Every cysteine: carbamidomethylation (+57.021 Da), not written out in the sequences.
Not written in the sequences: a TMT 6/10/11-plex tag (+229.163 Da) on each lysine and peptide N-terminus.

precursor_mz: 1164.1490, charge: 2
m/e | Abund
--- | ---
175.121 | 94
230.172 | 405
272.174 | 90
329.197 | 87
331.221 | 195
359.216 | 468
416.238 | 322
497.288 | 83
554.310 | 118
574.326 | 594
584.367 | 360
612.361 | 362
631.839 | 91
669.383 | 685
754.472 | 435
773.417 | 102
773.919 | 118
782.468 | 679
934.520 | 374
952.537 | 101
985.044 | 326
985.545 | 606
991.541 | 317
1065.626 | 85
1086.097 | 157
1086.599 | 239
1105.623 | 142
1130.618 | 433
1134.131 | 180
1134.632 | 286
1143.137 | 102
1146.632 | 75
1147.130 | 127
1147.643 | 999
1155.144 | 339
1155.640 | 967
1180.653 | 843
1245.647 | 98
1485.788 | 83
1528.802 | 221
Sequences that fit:
1. EGPVGLP(ox)GIDGRP(ox)GPIGPAGPR (prob. 70%)
Precursor neutral mass: 2326.283 Da
Assigned peaks: 175.121 y1; 230.172 whole tag; 272.174 y2; 329.197 y3; 331.221 a1; 359.216 b1; 416.238 b2; 497.288 y5; 554.310 y6; 574.326 y12^2; 584.367 a4; 612.361 b4; 631.839 y13^2; 669.383 b5; 754.472 a6; 773.417 y16^2; 773.919 b14-17^2; 782.468 b6; 934.520 y10; 952.537 b8; 985.044 y21^2; 985.545 y21^2 13C; 991.541 b19-17^2; 1065.626 b9; 1130.618 y12-17; 1147.643 y12; 1155.144 p-18^2; 1155.640 p-17^2; 1180.653 b10; 1245.647 y13-17; 1528.802 y16-17

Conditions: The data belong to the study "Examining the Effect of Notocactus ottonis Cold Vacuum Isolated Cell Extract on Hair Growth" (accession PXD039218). Cleaved with trypsin. MS instrument: Q Exactive | fragmentation: HCD.